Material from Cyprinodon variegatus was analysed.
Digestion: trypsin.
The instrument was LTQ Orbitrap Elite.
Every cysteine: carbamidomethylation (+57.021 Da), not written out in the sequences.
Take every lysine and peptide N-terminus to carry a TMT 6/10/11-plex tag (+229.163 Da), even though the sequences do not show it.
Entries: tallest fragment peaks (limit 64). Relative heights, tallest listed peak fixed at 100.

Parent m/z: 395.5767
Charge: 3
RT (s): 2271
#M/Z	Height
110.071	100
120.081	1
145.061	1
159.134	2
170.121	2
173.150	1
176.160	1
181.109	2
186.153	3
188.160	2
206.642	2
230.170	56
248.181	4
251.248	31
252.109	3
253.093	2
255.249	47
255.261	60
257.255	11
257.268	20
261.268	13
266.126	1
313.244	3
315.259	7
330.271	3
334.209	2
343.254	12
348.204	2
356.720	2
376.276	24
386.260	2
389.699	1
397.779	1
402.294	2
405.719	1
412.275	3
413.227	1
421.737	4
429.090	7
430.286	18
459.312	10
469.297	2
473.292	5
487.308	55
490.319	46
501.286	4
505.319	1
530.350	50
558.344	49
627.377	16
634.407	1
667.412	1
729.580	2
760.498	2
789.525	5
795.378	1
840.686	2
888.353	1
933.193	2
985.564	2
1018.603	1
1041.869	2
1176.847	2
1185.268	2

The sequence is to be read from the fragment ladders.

Given a precursor m/z of 395.5767 and a charge of 3+, the neutral mass equals 1183.708 Da.

The y series is read from the C-terminus and starts from water plus a proton (19.018):
y1 376.276: +357.258 = K(+229.16)
y2 490.319: +114.043 = N
y3 627.377: +137.058 = H
End of the y ladder to MH+: 557.34 = an open gap

The b series goes from the N-terminus, and its starting value is a proton (1.007):
b1 343.254: +342.247 = L/I with the terminal +229.16
b2 430.286: +87.032 = S
b3 487.308: +57.022 = G
b4 558.344: +71.036 = A
Subtract the last b ion from the whole peptide (MH+, less water): 608.36 = an open gap

Assigned peptide ISGAHNK, theoretical mass 1183.708 Da. The steps do not tell L from I, so the letters chosen there are not shown by the ladders.

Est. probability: 99%
Ion assignments:
H immonium	110.071
int(SG)	145.061
cleaved tag	230.170
int(HN)	252.109
int(GAH)	266.126
a1	315.259
b1	343.254
b5++	348.204
y1	376.276
a2	402.294
b2-H2O	412.275
y6-NH3++	413.227
y6++	421.737
b2	430.286
a3	459.312
b3-H2O	469.297
y2-NH3	473.292
b3	487.308
y2	490.319
a4	530.350
b4	558.344
y3	627.377